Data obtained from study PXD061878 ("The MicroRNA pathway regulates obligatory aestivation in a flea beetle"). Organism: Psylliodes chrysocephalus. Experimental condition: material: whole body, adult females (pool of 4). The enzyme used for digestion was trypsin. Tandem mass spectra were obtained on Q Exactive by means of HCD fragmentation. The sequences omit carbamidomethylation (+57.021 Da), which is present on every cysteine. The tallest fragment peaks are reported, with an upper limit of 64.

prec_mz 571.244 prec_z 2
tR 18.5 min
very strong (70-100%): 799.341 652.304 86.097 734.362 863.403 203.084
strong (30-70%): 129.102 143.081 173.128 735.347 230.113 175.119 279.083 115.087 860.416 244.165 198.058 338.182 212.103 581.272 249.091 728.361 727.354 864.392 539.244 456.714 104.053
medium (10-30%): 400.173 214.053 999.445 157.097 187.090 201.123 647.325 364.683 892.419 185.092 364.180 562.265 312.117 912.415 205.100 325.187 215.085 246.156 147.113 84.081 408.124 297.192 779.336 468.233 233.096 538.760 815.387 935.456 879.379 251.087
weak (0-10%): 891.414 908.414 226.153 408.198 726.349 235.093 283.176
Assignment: M[Oxidation]MESGMNVAR
Posterior probability: 0.60
Runners-up: MM[Oxidation]ESGMNVAR - 0.40
The fragments leave the site open.
Protein: Pyruvate kinase (PSYICH_LOCUS8214, A0A9P0GF63)
Location: 118-127
Neutral mass: 1140.473 Da
Peak assignments (top candidate): imm M = 104.05; y1+ = 175.12; b2-CH4SO+ = 215.09; y2+ = 246.16; a2+ = 251.09; b2+ = 279.08; b3+ = 408.12; precursor-CH4SO++ = 539.24; y6+ = 647.33; y7+ = 734.36; y8+ = 863.40